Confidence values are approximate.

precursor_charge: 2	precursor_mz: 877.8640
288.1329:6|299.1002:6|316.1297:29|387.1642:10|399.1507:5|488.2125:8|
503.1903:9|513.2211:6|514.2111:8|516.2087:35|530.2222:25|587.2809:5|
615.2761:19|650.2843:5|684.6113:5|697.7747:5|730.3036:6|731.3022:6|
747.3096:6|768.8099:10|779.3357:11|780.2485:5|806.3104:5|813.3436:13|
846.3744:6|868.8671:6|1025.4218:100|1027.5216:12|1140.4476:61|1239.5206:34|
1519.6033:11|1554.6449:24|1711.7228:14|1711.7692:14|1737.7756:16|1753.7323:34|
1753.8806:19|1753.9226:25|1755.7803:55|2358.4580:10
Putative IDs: {"AEWEVDPDYC[+57.0215]DEVK": "99%"}
Molecular formula: C76H107N17O29S | Monoisotopic mass: 1753.7141 Da | Precursor mass error: -0.4 ppm | Bonds covered: 7 of 13 | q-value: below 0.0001 | Observed mass: 1753.713 Da
Peak identities: 1025.4218 = y8 | 1140.4476 = y9 | 516.2087 = b4 | 1239.5206 = y10 | 316.1297 = internal EW | 530.2222 = internal WEVD | 1554.6449 = y12 | 615.2761 = b5 | 813.3436 = y6 | 387.1642 = b3 | 768.8099 = y12-H2O^2 | 488.2125 = a4 | 288.1329 = internal EW-CO | 868.8671 = precursor-H2O^2 | 730.3036 = b6 | 513.2211 = y8^2 | 587.2809 = a5 | 650.2843 = y5 | 780.2485 = internal PDYC[+57.0215]DE

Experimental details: Peptides were produced with trypsin as the protease. Data were collected on timsTOF Pro.